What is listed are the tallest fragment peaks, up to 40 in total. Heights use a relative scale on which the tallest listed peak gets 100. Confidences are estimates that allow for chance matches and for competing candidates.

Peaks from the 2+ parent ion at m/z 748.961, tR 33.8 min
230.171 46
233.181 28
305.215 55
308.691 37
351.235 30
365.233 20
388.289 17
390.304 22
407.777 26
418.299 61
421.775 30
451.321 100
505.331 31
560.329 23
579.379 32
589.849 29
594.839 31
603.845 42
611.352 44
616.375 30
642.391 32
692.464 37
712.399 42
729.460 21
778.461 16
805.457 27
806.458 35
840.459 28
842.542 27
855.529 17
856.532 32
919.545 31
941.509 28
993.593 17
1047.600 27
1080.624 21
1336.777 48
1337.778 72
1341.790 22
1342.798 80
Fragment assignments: 305.22 -> whole tag, 390.30 -> a1, 418.30 -> b1, 451.32 -> y1, 505.33 -> b2, 579.38 -> y2, 642.39 -> b3, 692.46 -> y3, 805.46 -> b4, 855.53 -> y4
Proposed peptide: [+304.2071]-LSHYLQK[+304.2071]
Posterior probability: 99%
Modified residues: a TMTpro tag on the N-terminus and a TMTpro tag on K7; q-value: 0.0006; Protein match: CTP synthase 1 (CTPS1, P17812); Position in protein: 551-557; Taxon: Homo sapiens; Neutral mass: 1495.907 Da

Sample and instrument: Organism: Homo sapiens. Sample details: material: cells; health: childhood B cell precursor acute lymphoblastic leukemia; extract: soluble protein after heat treatment; fraction: 56. Digest: trypsin. Fragmentation was carried out by HCD, with Q Exactive HF as the instrument.